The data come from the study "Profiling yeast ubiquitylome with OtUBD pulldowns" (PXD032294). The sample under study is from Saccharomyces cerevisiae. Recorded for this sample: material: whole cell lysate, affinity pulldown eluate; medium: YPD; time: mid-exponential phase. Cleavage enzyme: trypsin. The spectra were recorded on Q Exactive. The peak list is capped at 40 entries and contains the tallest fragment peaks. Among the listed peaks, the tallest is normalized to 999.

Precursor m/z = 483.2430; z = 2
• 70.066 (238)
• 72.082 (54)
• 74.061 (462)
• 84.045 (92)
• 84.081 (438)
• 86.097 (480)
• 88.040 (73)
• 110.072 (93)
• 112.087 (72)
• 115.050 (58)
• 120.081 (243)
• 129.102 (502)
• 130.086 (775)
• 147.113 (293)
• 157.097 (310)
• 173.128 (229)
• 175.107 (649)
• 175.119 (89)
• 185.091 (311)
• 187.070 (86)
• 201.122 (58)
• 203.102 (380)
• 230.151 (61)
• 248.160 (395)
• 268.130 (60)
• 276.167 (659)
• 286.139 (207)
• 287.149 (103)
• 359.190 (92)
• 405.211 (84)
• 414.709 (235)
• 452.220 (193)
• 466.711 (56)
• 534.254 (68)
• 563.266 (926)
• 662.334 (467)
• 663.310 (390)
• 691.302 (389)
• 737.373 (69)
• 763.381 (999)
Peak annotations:
immonium V: 72.082
a1: 74.061
immonium E-18: 84.045
immonium K-17: 84.081
y1-18: 129.102
y1-17: 130.086
y1: 147.113
internal-VG: 157.097
internal-TV-28: 173.128
a2: 175.107
b2-18: 185.091
internal-GE: 187.070
internal-TV: 201.122
b2: 203.102
y2-18: 230.151
y2: 248.160
b3-18: 286.139
y3-18: 359.190
y5: 563.266
y6: 662.334
y7: 763.381
Sequence: TTTVGEETK
Posterior probability: 99%
Runners-up: none close
Mods: none | Molecular formula: C39H68N10O18 | Calculated mass: 964.4713 Da | Error: +0.1 ppm | Share of listed intensity explained: 68% | Bond coverage: 5 of 8 | Protein: Copper-transporting ATPase (CCC2, P38995) | Taxon: Saccharomyces cerevisiae | Measured neutral mass: 964.471 Da